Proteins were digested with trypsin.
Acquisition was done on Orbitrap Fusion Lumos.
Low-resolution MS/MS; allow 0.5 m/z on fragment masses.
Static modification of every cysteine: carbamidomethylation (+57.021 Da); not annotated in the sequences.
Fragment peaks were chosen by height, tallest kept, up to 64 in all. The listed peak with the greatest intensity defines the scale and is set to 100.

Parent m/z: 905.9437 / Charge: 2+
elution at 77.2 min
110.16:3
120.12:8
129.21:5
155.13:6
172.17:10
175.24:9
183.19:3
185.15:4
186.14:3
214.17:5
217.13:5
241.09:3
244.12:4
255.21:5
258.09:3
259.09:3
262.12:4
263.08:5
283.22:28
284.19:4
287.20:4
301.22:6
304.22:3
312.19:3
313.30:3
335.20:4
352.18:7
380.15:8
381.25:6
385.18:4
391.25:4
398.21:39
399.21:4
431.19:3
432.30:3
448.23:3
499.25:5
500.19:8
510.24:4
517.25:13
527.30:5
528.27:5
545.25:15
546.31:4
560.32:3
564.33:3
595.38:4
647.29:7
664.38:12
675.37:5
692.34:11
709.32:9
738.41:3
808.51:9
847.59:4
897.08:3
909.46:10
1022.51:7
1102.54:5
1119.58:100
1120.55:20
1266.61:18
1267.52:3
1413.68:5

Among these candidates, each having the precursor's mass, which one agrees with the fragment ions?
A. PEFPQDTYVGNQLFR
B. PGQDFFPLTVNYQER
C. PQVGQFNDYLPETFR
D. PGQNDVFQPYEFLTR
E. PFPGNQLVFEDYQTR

Candidate B. Matched b and y ions: 2 for A, 18 for B, 2 for C, 4 for D and 2 for E.

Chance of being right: 99%
What each peak is: {"imm. F": 120.12, "b2": 155.13, "y1": 175.24, "a3": 255.21, "b3": 283.22, "y2-NH3": 287.20, "y2": 304.22, "b4-H2O": 380.15, "b4": 398.21, "b4 M+1": 399.21, "y3": 432.30, "a5": 517.25, "b5-H2O": 527.30, "b5-NH3": 528.27, "b5": 545.25, "b5 M+1": 546.31, "y9++": 560.32, "y4": 595.38, "a6": 664.38, "b6-NH3": 675.37, "b6": 692.34, "y5": 709.32, "y6": 808.51, "parent-H2O++": 897.08, "y7": 909.46, "y8": 1022.51, "y9": 1119.58, "y9 M+1": 1120.55, "y10": 1266.61, "y10 M+1": 1267.52, "y11": 1413.68}